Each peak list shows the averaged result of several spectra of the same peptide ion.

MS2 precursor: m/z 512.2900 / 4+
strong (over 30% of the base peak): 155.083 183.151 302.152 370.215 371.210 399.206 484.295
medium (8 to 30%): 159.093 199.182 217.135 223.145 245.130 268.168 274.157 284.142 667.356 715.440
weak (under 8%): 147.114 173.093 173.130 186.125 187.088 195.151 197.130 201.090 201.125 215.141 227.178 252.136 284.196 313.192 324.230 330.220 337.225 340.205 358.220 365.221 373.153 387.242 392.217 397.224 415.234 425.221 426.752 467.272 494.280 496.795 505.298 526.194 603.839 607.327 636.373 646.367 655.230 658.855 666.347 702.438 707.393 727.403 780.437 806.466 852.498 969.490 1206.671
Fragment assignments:
147.114 → y_1 +K
392.217 → y_4 +TGS
505.298 → y_5 +L
715.440 → y_7 +PL
358.220 → y_7++
852.498 → y_8 +H
426.752 → y_8++
1206.671 → y_11 +PAW
603.839 → y_11++
607.327 → y_17+++
227.178 → b_2 +LL
727.403 → b_7
199.182 → a_2
324.230 → internal-PLL
159.093 → imm W
Best candidate: LLAEGKDLPAWHPLLTGSK [99%]
Modified residues: none; Monoisotopic mass: 2045.1310 Da; Share of listed intensity explained: 12%; Backbone bonds with an ion: 8 of 18; Organism: Escherichia coli

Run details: The biological source of the sample is Escherichia coli. Tandem mass spectra were obtained by HCD.